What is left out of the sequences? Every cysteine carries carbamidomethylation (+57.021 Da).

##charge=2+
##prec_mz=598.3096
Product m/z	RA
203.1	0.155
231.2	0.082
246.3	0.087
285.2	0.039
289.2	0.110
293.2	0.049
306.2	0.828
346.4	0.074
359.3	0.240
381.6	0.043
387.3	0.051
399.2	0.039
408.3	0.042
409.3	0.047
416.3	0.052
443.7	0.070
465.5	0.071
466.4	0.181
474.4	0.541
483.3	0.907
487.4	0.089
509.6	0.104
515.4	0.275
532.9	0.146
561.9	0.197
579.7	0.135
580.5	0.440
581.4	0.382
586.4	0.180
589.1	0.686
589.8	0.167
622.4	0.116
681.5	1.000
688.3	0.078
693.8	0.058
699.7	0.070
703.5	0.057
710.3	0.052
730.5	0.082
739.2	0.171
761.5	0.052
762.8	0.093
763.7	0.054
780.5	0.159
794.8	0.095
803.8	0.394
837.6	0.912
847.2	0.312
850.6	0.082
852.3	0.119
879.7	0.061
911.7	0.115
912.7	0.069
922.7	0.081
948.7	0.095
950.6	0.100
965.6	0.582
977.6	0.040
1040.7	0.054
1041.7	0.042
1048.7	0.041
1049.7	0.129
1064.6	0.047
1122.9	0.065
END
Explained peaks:
246.3,y2+ +VK
409.3,y3+ +Y
466.4,y4+ +G
681.5,y6+ +SQ
780.5,y7+ +V
837.6,y8+ +G
965.6,y9+ +Q
483.3,y9++
1064.6,y10+ +V
532.9,y10++
231.2,b2+ +MV
359.3,b3+ +Q
416.3,b4+ +G
515.4,b5+ +V
730.5,b7+ +SQ
950.6,b9+ +GY
1049.7,b10+ +V
474.4,y9-H2O++
399.2,b4-NH3+
203.1,a2+
487.4,a5+
589.1,precursor-H2O++
Proposed peptides:
* MVQGVSQGYVK (prob. 99%)
Monoisotopic mass: 1194.6067 Da | Mass error: -1.7 ppm | Bonds covered: 9 of 10 | Protein: Large ribosomal subunit protein uL6 (rplF, A6QJ77) | Protein positions: 75-85 | Species: Staphylococcus aureus

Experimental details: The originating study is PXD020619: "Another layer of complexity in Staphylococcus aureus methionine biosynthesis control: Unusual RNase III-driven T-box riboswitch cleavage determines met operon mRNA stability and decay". Material from Staphylococcus aureus subsp. aureus str. Newman was analysed. Sample conditions: strain: Newman; material: cells; medium: chemically defined medium without methionine; treatment: methionine addition after methionine deprivation; dose: 10 mM methionine. Digestion protease: trypsin. Fragment tolerance: 0.5 m/z.